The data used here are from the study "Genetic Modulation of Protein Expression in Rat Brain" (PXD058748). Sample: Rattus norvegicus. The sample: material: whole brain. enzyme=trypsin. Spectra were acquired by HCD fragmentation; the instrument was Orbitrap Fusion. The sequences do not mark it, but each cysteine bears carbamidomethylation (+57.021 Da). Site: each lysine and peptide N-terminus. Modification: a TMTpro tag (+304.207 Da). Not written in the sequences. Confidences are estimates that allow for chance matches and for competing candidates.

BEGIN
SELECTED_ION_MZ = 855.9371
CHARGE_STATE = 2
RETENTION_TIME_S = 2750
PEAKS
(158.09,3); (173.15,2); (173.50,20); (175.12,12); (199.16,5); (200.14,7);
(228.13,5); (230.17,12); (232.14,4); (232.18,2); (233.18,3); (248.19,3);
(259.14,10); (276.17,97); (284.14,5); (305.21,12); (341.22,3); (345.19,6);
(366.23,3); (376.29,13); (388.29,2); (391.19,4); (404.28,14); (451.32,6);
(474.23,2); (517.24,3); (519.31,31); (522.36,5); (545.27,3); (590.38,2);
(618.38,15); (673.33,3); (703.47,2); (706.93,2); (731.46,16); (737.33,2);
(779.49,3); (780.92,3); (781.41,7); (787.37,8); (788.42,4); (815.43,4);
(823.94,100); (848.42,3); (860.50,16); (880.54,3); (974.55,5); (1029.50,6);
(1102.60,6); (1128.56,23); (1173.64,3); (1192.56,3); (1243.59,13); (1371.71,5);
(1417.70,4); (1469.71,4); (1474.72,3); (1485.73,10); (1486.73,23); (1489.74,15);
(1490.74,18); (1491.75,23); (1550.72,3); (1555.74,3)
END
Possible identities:
#1 VDVLENQAM(ox)DTR [high, 99%]
PTMs: oxidation on M9
Chemical formula: C64[13C]7H120N18[15N]2O26S
Monoisotopic mass: 1709.8579 Da
Mass error: +1.0 ppm
Order taken from the database: none
Identified fragments: y1-NH3 (158.09) | y1 (175.12) | y2-NH3 (259.14) | y2 (276.17) | whole tag (305.21) | a1 (376.29) | y3 (391.19) | b1 (404.28) | y4-CH4SO (474.23) | b2 (519.31) | y5-CH4SO (545.27) | a3 (590.38) | b3 (618.38) | y6-CH4SO (673.33) | a4 (703.47) | b4 (731.46) | y6 (737.33) | y7-CH4SO (787.37) | parent-CH4SO++ (823.94) | b5 (860.50) | b6 (974.55) | y9-CH4SO (1029.50) | b7 (1102.60) | y10-CH4SO (1128.56) | b8 (1173.64) | y10 (1192.56) | y11-CH4SO (1243.59) | b10-CH4SO (1371.71) | b10-H2O (1417.70)